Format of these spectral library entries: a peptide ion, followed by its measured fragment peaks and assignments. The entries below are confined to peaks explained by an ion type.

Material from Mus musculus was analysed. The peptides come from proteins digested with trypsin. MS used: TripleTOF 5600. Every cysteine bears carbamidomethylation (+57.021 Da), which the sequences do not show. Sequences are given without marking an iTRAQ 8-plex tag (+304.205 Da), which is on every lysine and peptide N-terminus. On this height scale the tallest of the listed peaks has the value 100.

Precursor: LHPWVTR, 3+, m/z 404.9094
110.072=100 Imm-H
158.093=19 y1-NH3
159.090=20 Imm-W
175.119=53 y1
258.154=16 y2-H2O
259.139=12 y2-NH3
276.170=11 y2
305.211=43 cleaved tag
357.223=6 y3-H2O
358.211=6 y3-NH3
375.236=32 y3
383.207=9 int PWV
418.290=53 b1
527.356=9 a2
555.358=11 b2
561.316=55 y4
652.404=7 b3
658.361=8 y5
Estimated confidence: very high

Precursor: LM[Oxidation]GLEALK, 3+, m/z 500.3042
305.210=38 cleaved tag
390.294=16 a1
418.294=100 b1
451.310=74 y1
564.393=19 y2
565.333=18 b2
622.356=16 b3
635.440=16 y3
671.433=11 b4-CH4SO
735.439=14 b4
746.469=5 y4-H2O
764.479=15 y4
800.475=15 b5-CH4SO
864.476=17 b5
917.525=7 b6-H2O
935.515=14 b6
Estimated confidence: very high

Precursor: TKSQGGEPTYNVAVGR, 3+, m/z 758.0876
136.077=11 Imm-Y
158.092=9 y1-NH3
175.122=12 y1
232.142=15 y2
285.156=9 int NVA
305.211=15 cleaved tag
331.213=12 y3
406.254=13 b1
501.318=15 y5
598.321=21 y6-NH3
615.356=23 y6
648.868=18 b7^2+
747.909=8 b9^2+
778.414=11 y7
886.477=12 b11^2+
976.518=63 y9
1053.651=7 b4
1110.672=11 b5
1202.556=9 y12-NH3
1219.605=19 y12
1296.719=9 b7
1330.644=8 y13-NH3
1347.665=12 y13
1417.698=9 y14-NH3
1434.684=22 y14
1476.832=9 b9-H2O
2272.246=100 precursor
Estimated confidence: very high

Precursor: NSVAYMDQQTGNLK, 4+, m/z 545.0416
136.076=52 Imm-Y
419.257=55 b1
451.311=100 y1
478.292=19 a2
488.266=32 b2-H2O
506.280=90 b2
564.390=12 y2
577.351=18 a3
587.342=11 b3-H2O
588.324=9 b3-NH3
605.346=29 b3
661.403=7 y3-NH3
676.391=38 b4
678.433=7 y3
836.498=9 y5
839.443=17 b5
947.537=7 y6-NH3
Estimated confidence: very high

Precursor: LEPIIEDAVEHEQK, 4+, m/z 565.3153
102.054=10 Imm-E
110.070=32 Imm-H
305.210=53 cleaved tag
358.158=8 int IED
418.298=61 b1
451.312=54 y1
519.341=14 a2
547.331=100 b2
562.351=15 y2-NH3
579.375=20 y2
630.328=14 y8^2+
644.402=9 b3
708.409=16 y3
757.468=36 b4
845.477=17 y4
974.508=13 y5
1370.682=21 y9-H2O
1388.698=16 y9
1501.762=11 y10
Estimated confidence: very high